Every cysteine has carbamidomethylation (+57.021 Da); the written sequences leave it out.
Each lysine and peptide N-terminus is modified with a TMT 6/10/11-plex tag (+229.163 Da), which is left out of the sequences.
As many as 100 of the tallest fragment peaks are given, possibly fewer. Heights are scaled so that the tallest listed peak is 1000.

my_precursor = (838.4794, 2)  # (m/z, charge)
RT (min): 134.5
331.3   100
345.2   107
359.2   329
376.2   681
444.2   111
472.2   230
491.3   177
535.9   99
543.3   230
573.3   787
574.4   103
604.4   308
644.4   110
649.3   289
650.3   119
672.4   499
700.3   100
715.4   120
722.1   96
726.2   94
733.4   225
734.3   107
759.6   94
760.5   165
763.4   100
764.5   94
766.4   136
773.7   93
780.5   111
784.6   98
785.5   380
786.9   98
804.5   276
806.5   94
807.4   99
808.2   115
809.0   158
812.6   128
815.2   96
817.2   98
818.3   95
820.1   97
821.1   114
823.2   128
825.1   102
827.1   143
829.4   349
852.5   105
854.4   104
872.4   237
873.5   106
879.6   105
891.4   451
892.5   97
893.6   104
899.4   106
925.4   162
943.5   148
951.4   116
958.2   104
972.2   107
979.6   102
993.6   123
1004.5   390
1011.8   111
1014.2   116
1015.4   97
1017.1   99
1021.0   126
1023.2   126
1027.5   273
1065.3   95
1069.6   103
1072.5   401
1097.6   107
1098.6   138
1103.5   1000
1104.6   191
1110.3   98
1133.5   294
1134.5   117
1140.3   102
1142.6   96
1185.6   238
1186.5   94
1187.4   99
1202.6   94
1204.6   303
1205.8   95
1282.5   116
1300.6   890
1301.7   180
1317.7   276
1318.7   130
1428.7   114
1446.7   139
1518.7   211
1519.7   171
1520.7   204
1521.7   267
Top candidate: ELAELSAELDK
Confidence: very strong
Formula: C68[13C]8H128N14[15N]2O25
Precursor error: -0.2 ppm
Explained intensity: 47%
Bond coverage: 10 of 10
Protein's organism: Homo sapiens
Fragment annotation: y1 = 376.2, y2 = 491.3, y3 = 604.4, y4 = 733.4, y5 = 804.5, y6 = 891.4, y7 = 1004.5, y8 = 1133.5, y9 = 1204.6, y10 = 1317.7, b1 = 359.2, b2 = 472.2, b3 = 543.3, b4 = 672.4, b5 = 785.5, b6 = 872.4, b7 = 943.5, b8 = 1072.5, b9 = 1185.6, b10 = 1300.6, b6-H2O = 854.4, b7-H2O = 925.4, a2 = 444.2, a4 = 644.4, precursor-H2O^2+ = 829.4, y4 iso1 = 734.3, b6 iso1 = 873.5, y6 iso1 = 892.5, y8 iso1 = 1134.5, b9 iso1 = 1186.5, y9 iso1 = 1205.8, b10 iso1 = 1301.7, y10 iso1 = 1318.7

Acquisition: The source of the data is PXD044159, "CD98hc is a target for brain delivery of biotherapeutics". The sample under study is from Homo sapiens. The peptides result from digestion with trypsin. Tandem mass spectra were obtained on Orbitrap Fusion by means of CID fragmentation. MS2 resolution: low (0.5 m/z tolerance).